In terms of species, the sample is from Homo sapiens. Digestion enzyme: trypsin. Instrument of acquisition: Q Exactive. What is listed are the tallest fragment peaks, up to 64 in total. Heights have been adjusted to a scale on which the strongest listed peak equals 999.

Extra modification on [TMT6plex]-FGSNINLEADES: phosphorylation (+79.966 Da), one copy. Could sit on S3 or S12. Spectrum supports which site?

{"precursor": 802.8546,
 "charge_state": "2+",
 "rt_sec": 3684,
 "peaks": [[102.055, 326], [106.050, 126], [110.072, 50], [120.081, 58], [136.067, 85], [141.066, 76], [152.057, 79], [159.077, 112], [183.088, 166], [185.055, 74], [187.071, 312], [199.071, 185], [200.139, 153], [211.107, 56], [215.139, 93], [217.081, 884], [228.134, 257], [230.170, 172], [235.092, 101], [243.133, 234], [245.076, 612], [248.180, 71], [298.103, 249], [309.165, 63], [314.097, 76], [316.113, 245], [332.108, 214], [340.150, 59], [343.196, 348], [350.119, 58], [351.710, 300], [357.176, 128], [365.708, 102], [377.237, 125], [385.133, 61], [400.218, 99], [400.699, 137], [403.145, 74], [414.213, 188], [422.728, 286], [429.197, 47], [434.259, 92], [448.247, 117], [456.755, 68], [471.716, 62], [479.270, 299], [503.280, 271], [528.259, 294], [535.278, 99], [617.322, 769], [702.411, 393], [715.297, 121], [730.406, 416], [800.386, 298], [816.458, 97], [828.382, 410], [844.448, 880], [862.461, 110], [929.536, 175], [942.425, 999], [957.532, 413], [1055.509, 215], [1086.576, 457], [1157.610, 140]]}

The answer is S3, corresponding to [TMT6plex]-FGS[Phospho]NINLEADES. Take b5 at 828.382, b6 at 942.425 and b7 at 1055.509: this evidence fits S3 and not S12.

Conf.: very strong, 99%
Explained peaks:
| m/z | ion |
|---|---|
| 942.425 | b6 |
| 217.081 | y2-H2O |
| 844.448 | b6-H3PO4 |
| 617.322 | b4-H3PO4 |
| 245.076 | internal DE |
| 1086.576 | b8-H3PO4 |
| 730.406 | b5-H3PO4 |
| 957.532 | b7-H3PO4 |
| 828.382 | b5 |
| 102.055 | imm E |
| 187.071 | internal AD |
| 800.386 | a5 |
| 503.280 | b3-H3PO4 |
| 228.134 | internal NI |
| 298.103 | internal EAD-H2O |
| 316.113 | internal EAD |
| 243.133 | internal LE |
| 1055.509 | b7 |
| 332.108 | y3-H2O |
| 230.170 | cleaved tag |
| 200.139 | internal NI-CO |
| 1157.610 | b9-H3PO4 |
| 357.176 | internal NLE |
| 106.050 | y1 |
| 377.237 | b1 |
| 715.297 | b4 |
| 159.077 | internal AD-CO |
| 235.092 | y2 |
| 215.139 | internal LE-CO |
| 434.259 | b2 |
| 403.145 | y4-H2O |
| 120.081 | imm F |
| 350.119 | y3 |
| 429.197 | internal LEAD |